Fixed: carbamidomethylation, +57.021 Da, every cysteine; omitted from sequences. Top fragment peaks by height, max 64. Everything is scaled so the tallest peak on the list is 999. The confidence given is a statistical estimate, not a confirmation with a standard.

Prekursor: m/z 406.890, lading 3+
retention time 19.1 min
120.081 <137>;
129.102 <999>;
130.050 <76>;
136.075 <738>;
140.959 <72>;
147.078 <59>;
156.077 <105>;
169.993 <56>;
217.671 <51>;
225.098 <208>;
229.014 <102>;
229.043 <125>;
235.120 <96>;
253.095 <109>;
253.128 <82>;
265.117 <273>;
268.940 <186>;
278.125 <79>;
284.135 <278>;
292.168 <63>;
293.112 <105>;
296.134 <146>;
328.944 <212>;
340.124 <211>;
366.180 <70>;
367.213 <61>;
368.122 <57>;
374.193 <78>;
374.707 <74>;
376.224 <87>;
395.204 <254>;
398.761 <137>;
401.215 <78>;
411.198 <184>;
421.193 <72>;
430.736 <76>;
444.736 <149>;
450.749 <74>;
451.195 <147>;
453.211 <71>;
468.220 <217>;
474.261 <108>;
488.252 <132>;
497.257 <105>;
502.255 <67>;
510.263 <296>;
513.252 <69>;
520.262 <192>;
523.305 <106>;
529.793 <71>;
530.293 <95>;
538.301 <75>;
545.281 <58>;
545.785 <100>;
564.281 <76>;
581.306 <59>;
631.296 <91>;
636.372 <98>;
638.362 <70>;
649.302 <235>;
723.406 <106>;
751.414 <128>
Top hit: KSHDLKVSAHP
P(correct): 99%
Intensity explained: 17%
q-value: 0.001
Residues the ladder does not order: S2-D4, S8-A9, H10-P11
Matched peaks: 510.26 -> y5 | 468.22 -> b4 | 411.20 -> y4 | 451.20 -> b4-NH3 | 545.79 -> y10^2+ | 235.12 -> y2-H2O | 376.22 -> y7^2+ | 253.13 -> y2 | 401.22 -> precursor-NH3^3+ | 564.28 -> b5-NH3 | 638.36 -> y6 | 581.31 -> b5

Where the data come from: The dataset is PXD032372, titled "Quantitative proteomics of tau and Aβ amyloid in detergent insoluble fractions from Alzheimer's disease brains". The sample comes from Homo sapiens. Recorded for this sample: material: frontal cortex; clinical group: Alzheimer's disease. Proteins were cut into peptides with Lys-N. Recorded with HCD fragmentation (instrument: Orbitrap Eclipse).